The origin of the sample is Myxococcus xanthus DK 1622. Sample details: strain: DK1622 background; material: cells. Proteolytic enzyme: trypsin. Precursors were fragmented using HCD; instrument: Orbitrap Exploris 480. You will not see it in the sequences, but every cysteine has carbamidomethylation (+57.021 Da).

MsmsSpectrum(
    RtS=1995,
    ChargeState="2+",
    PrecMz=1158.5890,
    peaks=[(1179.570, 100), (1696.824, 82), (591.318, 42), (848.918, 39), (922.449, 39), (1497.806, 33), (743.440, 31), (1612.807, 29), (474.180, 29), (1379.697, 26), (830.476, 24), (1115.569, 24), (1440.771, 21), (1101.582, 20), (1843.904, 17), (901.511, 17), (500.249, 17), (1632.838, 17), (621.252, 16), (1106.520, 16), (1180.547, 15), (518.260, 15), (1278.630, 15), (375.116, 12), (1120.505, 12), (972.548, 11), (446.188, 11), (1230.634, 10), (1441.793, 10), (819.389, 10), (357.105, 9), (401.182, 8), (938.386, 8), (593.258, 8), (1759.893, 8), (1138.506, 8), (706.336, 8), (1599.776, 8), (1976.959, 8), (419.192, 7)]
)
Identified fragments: y7 = 743.440, y8 +S = 830.476, y9 +A = 901.511, y10 +A = 972.548, y11 +E = 1101.582, y12 +E = 1230.634, y14 +PL = 1440.771, y15 +G = 1497.806, y16 +D = 1612.807, y17 +F = 1759.893, b8 = 819.389, y18-NH3 = 1843.904, y18-NH3++ = 922.449
Best hit: VAGIDTFDGPLEEAASPASVTLR (prob. 0.90)
Mods: none | Calculated mass: 2315.1645 Da | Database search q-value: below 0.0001 | Organism: Myxococcus xanthus | Observed mass: 2315.163 Da | Order not fixed by the main ion series: V1-T6, P10-L11, P17-R23
Probable co-eluting peptide: DDSGVFPGYTVPNVYDPM(+15.99)ISK, charge 2, m/z 1159.04; its peaks: b4 = 375.116, y5 = 591.318, b6 = 621.252, b9 = 938.386, b11 = 1138.506, y10 = 1179.570, y12 = 1379.697, y14 = 1599.776, y15 = 1696.824